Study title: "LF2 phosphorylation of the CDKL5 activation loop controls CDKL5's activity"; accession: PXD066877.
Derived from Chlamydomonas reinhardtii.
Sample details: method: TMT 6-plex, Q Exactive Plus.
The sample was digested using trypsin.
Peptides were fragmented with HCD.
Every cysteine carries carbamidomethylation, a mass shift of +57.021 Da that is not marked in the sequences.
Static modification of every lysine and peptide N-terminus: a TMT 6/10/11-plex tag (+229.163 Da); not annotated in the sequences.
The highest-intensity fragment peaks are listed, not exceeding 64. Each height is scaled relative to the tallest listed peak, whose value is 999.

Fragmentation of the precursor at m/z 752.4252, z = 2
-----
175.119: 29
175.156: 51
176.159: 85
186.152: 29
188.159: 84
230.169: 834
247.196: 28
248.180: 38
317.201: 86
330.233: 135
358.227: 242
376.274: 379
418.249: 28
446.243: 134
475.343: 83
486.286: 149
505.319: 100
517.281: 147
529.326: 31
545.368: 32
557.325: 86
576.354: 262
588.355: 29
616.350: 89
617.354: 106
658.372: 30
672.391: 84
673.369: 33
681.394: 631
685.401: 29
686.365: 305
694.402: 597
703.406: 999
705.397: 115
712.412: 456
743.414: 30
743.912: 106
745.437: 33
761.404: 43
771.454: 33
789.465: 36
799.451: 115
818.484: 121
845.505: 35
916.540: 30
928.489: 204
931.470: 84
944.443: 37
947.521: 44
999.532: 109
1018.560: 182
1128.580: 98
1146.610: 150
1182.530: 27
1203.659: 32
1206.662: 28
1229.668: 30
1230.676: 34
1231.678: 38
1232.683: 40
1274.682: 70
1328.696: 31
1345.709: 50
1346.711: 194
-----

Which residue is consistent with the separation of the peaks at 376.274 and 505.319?
For a gap of 129.045, the match is glutamate (E), with residue mass 129.043.

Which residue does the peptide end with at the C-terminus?
K, that is, lysine.

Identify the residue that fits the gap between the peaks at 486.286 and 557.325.
It works out to 71.039, which fits alanine (A) (residue mass 71.037).

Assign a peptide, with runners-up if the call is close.
QQAELEAEK
Match probability: 99%

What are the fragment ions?
y1: 376.274
y2: 505.319
y3: 576.354
y4: 705.397
y5: 818.484
y6: 947.521
y7: 1018.560
y8: 1146.610
b1: 358.227
b2: 486.286
b3: 557.325
b4: 686.365
b5: 799.451
b6: 928.489
b7: 999.532
b8: 1128.580
a1: 330.233
a3: 529.326
a4: 658.372
a5: 771.454
precursor-H2O++: 743.414
precursor-NH3++: 743.912
whole tag: 230.169

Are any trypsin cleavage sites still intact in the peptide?
The peptide contains none.

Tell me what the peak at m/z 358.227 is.
m/z 358.227 corresponds to b1, i.e. the first residue (Q), charge 1+.

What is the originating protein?
Uncharacterized protein (CHLRE_15g639100v5, A0A2K3CWR1), residues 462 to 470.

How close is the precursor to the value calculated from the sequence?
Computed m/z 752.4246, giving +0.8 ppm error.